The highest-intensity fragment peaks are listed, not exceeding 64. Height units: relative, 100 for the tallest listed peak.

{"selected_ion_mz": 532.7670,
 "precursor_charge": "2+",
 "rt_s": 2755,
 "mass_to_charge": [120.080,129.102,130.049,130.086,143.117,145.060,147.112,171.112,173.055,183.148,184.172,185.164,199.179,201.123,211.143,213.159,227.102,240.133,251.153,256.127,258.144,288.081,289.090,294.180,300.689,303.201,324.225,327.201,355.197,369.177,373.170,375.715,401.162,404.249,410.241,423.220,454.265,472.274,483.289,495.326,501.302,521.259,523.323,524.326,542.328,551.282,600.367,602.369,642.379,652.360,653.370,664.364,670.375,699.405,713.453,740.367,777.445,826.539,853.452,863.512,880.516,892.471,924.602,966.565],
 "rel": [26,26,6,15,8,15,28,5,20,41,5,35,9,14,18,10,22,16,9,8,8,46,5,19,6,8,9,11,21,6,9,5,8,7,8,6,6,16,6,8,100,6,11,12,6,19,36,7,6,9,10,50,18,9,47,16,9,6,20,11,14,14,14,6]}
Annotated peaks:
y5+: 664.364
b3+: 288.081
y1+: 147.112
y1-H2O+: 129.102
immonium F: 120.080
b2+: 173.055
y4+: 551.282
y2+: 294.180
a2+: 145.060
y1-NH3+: 130.086
y7+: 892.471
y6+: 777.445
a4+: 373.170
b4+: 401.162
y3+: 423.220
Top candidate: N[Deamidated]GDLLQEFK
Reliability: 98%
Could also be: -
Elemental formula: C47H73N11O17
Theoretical neutral mass: 1063.5186 Da
Precursor mass error: +0.8 ppm
Backbone bonds with an ion: 7 of 8
Protein: Thioredoxin domain-containing protein (txdc-12.1, Q9NA78)
Location: 123-131
Protein's organism: Caenorhabditis elegans
Precursor neutral mass: 1063.519 Da
Order not shown by the fragments: N1-G2

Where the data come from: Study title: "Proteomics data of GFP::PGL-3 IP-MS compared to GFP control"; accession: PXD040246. Organism of origin: Caenorhabditis elegans. Sample conditions: material: embryos; treatment: heat stress (26 °C); extract: GFP-Trap immunoprecipitation. Peptides were generated by digestion with trypsin. Which instrument and fragmentation? Orbitrap Exploris 480 and HCD.